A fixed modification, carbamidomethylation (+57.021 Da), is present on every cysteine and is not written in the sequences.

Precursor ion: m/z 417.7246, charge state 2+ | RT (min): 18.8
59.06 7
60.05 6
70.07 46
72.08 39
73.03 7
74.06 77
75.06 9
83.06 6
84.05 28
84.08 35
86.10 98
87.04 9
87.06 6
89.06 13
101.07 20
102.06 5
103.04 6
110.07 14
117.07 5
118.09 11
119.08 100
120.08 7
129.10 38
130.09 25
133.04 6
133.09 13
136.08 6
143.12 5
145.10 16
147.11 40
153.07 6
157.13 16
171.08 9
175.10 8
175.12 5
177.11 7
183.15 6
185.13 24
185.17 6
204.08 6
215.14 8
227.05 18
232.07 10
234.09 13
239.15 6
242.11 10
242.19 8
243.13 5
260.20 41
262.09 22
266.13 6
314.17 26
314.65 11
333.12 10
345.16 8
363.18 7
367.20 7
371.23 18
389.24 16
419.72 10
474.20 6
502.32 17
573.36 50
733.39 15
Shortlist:
- TCAIELK [99%]
PTMs: only the fixed ones
Calculated monoisotopic mass: 833.4317 Da
Precursor error: +3.5 ppm
Cleavages seen: 6 of 6
From protein: LL-diaminopimelate aminotransferase (dapL, B0M8Z2)
Protein positions: 240-246
Precursor neutral mass: 833.435 Da
Order taken from the database: none
Fragment annotation:
| m/z | ion |
|---|---|
| 147.11 | y1 |
| 260.20 | y2 |
| 389.24 | y3 |
| 502.32 | y4 |
| 573.36 | y5 |
| 733.39 | y6 |
| 367.20 | y6^2 |
| 262.09 | b2 |
| 333.12 | b3 |
| 129.10 | y1-H2O |
| 130.09 | y1-NH3 |
| 242.19 | y2-H2O |
| 371.23 | y3-H2O |
| 74.06 | a1 |
| 234.09 | a2 |
| 314.17 | internal-AIE |
| 345.16 | internal-CAI |
| 474.20 | internal-CAIE |
| 84.05 | imm(E-H2O) |
| 84.08 | imm(K-NH3) |
| 86.10 | imm(L/I) |
| 102.06 | imm(E) |
| 133.04 | imm(C(cam)) |

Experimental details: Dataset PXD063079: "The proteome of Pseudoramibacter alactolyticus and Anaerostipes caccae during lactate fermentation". Organisms in this study: Anaerostipes caccae and Pseudoramibacter alactolyticus. Digest: trypsin. Measured on Q Exactive (HCD).